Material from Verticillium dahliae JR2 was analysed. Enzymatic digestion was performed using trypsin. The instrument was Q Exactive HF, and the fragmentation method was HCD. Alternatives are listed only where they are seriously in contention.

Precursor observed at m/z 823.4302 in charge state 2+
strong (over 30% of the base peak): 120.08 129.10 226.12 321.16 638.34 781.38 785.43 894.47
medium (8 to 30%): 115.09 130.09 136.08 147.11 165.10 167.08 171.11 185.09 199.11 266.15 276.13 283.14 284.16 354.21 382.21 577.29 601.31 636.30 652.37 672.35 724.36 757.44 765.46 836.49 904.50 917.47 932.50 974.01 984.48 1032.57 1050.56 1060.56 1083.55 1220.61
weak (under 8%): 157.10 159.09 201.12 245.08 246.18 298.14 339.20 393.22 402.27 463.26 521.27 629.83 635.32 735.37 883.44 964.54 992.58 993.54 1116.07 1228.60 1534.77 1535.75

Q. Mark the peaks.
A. y(1) +K (147.11) | y(5) (463.26) | y(6) +N (577.29) | y(7) +F (724.36) | y(8) +G (781.38) | y(9) +L (894.47) | y(10) +V (993.54) | y(11) +G (1050.56) | y(13)^2 +PQ (638.34) | y(1)-H2O (129.10) | y(1)-NH3 (130.09) | y(13)-NH3^2 (629.83) | b(6)-H2O (635.32) | b(6)-NH3 (636.30) | b(7)-NH3 (735.37) | int PQG (283.14) | int LPQ (339.20) | int PQGV (382.21) | immonium F (120.08)

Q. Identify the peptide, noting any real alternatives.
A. QELPQGVLGFNSGATK 0.99

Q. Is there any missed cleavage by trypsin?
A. None present.

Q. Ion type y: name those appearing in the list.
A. y1, y5, y6, y7, y8, y9, y10, y11 and y13.

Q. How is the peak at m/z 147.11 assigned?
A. Assignment for m/z 147.11: y(1), i.e. the last residue (K), charge 1+.

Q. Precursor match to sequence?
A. Calc. m/z 823.4308, error -0.8 ppm.